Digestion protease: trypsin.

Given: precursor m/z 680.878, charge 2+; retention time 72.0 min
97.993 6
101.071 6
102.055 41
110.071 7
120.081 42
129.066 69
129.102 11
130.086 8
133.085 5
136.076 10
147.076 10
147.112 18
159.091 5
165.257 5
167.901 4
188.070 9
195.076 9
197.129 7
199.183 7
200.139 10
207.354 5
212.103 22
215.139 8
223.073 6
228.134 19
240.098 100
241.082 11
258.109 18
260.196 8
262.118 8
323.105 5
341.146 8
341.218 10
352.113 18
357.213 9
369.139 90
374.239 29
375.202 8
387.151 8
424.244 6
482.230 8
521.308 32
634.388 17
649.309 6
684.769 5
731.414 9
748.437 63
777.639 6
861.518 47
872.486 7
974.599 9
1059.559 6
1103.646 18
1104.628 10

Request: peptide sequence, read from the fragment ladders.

The precursor at m/z 680.878 with charge 2+ has a neutral mass of 1359.741 Da.

y series read C-terminus first; origin at water plus a proton (19.018):
y1 147.112: +128.094 = K
y2 260.196: +113.084 = L/I
y3 374.239: +114.043 = N
y4 521.308: +147.069 = F
y5 634.388: +113.080 = L/I
y6 748.437: +114.049 = N
y7 861.518: +113.081 = L/I
y8 974.599: +113.081 = L/I
y9 1103.646: +129.047 = E
From: last y ion; to: whole peptide (MH+); difference: 257.10 = a gap (could be A + W, or C(+57.02) + P, or E + Q, in either order)

In the b series, reading runs from the N-terminus and begins at a proton (1.007):
b2 258.109: +257.102 = a gap (could be A + W, or C(+57.02) + P, or E + Q, in either order)
b3 387.151: +129.042 = E

Reading, N- to C-terminus: [257.102 Da]ELLNLFNLK (unresolved stretches are given as masses). Read L as L or I.

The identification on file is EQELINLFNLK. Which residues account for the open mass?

EQ accounts for the 257.102 gap (calc. 257.101).
Peptide mass: 1359.740 Da (calculated).

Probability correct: 0.99
Ion assignments:
101.071  imm Q
102.055  a1
120.081  imm F
129.102  y1-H2O
130.086  y1-NH3
147.112  y1
200.139  int IN-CO
228.134  int IN
240.098  b2-H2O
241.082  b2-NH3
258.109  b2
260.196  y2
262.118  int FN
341.218  int LIN
357.213  y3-NH3
369.139  b3-H2O
374.239  y3
375.202  int NLF
387.151  b3
521.308  y4
634.388  y5
731.414  y6-NH3
748.437  y6
861.518  y7
974.599  y8
1103.646  y9